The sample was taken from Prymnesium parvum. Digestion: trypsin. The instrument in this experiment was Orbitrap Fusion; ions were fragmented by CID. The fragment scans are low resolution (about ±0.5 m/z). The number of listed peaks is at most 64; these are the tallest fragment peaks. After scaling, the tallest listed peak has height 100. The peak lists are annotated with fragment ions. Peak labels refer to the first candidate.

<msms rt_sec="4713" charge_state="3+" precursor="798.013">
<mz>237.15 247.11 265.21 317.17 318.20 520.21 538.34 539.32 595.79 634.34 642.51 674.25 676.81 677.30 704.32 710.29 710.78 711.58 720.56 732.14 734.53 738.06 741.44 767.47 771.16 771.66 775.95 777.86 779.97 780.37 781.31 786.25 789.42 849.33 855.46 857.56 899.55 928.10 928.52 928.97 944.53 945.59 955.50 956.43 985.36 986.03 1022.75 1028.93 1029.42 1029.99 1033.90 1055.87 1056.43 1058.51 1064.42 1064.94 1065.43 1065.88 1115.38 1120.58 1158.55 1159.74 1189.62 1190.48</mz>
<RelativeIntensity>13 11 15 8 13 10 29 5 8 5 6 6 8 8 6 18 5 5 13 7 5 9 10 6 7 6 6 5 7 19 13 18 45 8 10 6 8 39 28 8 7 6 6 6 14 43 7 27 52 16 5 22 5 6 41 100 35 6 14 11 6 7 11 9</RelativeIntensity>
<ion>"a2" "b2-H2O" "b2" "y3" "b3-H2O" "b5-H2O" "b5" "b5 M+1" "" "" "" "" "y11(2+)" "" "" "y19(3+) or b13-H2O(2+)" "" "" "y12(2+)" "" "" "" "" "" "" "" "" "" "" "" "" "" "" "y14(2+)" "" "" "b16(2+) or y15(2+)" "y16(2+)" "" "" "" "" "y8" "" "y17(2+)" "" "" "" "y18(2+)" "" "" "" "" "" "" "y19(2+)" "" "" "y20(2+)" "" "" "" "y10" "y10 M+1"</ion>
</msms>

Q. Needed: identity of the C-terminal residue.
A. Lysine (K).

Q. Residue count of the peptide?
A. 21 residues in total.

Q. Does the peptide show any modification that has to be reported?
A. No.

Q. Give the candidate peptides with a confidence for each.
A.
* YTASDGTEQSYPHSSWYDLGK | confident, 99%

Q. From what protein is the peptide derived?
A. Solute carrier family 5 member 8 (AB1Y20_003978, A0AB34J891), residues 169 to 189.

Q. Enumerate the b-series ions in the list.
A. b2 and b5.

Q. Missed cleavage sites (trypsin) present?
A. Count: 0.